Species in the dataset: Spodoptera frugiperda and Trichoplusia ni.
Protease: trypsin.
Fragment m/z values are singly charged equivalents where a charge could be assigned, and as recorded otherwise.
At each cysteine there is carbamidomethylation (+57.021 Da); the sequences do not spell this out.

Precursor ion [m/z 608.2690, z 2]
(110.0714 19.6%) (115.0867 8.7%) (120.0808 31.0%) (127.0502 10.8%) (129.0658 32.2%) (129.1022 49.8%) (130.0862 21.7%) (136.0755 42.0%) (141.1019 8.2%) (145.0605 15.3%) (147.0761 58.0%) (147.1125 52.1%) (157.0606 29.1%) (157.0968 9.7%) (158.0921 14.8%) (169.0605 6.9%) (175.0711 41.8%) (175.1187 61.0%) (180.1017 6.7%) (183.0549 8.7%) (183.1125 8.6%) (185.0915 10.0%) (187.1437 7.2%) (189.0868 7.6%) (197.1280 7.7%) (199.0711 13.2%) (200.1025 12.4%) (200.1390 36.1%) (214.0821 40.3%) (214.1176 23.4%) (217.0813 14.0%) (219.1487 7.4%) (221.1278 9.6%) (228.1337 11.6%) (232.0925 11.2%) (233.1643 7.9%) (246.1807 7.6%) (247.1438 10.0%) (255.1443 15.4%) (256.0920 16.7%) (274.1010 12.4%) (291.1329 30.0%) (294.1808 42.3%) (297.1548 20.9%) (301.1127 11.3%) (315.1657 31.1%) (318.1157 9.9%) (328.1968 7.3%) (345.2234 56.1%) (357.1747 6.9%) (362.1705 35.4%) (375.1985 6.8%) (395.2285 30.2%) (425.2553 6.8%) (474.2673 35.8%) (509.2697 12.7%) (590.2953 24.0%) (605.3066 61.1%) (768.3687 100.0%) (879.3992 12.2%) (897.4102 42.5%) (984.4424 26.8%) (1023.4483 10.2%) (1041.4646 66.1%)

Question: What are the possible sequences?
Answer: SSGSEYMEGLR [0.99]

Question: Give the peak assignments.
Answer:
internal-SG-H2O: 127.0502
Imm-Y: 136.0755
internal-SG: 145.0605
a2: 147.0761
b2-H2O: 157.0606
y1-NH3: 158.0921
b2: 175.0711
y1: 175.1187
internal-SE-CO: 189.0868
internal-SE-H2O: 199.0711
b3-H2O: 214.0821
internal-SE: 217.0813
b3: 232.0925
internal-GSE-H2O: 256.0920
internal-GSE: 274.1010
b4-H2O: 301.1127
y3-NH3: 328.1968
y3: 345.2234
y4: 474.2673
y5: 605.3066
y6: 768.3687
y7-H2O: 879.3992
y7: 897.4102
y8: 984.4424
y9-H2O: 1023.4483
y9: 1041.4646